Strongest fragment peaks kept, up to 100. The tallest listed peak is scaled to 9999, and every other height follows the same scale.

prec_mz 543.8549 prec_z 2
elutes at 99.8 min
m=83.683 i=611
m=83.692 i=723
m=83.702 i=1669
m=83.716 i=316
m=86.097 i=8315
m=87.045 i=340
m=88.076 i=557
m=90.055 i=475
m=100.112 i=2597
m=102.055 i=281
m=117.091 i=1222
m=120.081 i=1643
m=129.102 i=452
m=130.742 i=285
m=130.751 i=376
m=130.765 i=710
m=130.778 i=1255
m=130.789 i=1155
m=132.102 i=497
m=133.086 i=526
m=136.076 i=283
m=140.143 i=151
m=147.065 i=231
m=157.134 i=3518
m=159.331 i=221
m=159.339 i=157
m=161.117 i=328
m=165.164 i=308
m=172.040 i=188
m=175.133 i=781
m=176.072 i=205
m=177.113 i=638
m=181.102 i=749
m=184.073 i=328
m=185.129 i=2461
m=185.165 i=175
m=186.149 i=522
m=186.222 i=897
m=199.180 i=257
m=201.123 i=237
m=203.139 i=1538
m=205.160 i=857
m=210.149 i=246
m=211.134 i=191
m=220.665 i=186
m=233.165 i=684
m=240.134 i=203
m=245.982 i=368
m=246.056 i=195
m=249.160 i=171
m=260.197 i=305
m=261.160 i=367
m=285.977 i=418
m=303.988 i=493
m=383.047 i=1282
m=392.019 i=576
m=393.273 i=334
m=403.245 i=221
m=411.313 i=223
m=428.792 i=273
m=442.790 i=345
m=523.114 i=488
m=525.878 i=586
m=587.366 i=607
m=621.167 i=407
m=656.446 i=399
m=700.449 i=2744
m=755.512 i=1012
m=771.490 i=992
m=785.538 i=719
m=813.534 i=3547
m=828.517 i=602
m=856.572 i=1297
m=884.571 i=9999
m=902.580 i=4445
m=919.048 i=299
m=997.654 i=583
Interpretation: ALFVRLLALA (99%)
Modifications: none
Mass error: -0.8 ppm
Assigned peaks:
- 86.10: imm L/I
- 90.06: y1
- 120.08: imm F
- 157.13: a2
- 185.13: b2
- 203.14: y2
- 233.17: int LF-CO
- 261.16: int LF
- 403.25: int FVR
- 442.79: b8²⁺
- 587.37: b5
- 656.45: y6
- 700.45: b6
- 755.51: y7
- 785.54: a7
- 813.53: b7
- 856.57: a8
- 884.57: b8
- 902.58: y8
- 997.65: b9

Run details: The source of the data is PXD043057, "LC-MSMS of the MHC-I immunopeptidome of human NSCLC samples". The sample was sourced from Homo sapiens. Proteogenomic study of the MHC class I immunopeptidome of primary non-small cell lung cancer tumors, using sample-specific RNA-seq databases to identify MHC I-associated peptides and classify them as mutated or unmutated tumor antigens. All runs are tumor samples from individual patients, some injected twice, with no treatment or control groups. Sample details: material: lung tumor tissue; clinical group: non-small cell lung carcinoma; extract: MHC class I immunoprecipitation (W6/32), eluted peptides. Prep note: protease digestion skipped. The peptides were measured on orbitrap.